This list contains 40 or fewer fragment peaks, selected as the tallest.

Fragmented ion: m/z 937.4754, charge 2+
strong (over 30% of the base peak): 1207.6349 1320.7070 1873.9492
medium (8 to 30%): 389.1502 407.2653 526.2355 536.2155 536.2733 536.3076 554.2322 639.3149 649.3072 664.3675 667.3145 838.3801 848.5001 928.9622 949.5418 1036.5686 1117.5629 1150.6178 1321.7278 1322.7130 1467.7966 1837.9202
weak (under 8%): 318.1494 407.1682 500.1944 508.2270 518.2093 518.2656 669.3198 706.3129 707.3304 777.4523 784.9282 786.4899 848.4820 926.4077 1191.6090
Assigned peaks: 1207.6349 y11, 1873.9492 parent, 1320.7070 y12, 664.3675 y5, 554.2322 b5, 649.3072 b6-H2O, 667.3145 b6, 536.2155 b5-H2O, 1150.6178 y10, 1036.5686 y9, 949.5418 y8, 389.1502 b4-H2O, 928.9622 parent-NH3++, 536.3076 y4, 838.3801 b8, 1467.7966 y13, 526.2355 a5, 639.3149 a6, 407.2653 y3, 777.4523 y6, 784.9282 y14++, 518.2656 QELF internal, 706.3129 b7-H2O, 848.4820 y7
Leading candidate: M[+15.9949]SATFIGNSTAIQELFK (low); alternatively MSSTFIGNSTAIQELFK (very low); alternatively M[+15.9949]ASTFIGNSTAIQELFK (very low)
The fragments do not clearly separate these candidates.
Measured neutral mass: 1872.936 Da

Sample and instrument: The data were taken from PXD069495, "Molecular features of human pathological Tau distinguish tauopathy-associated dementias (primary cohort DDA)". The biological material was derived from Homo sapiens. Sample details: material: cerebral cortex; clinical group: Alzheimer disease; extract: sarkosyl-insoluble fraction. Proteolysis: trypsin. Instrument used: timsTOF Pro.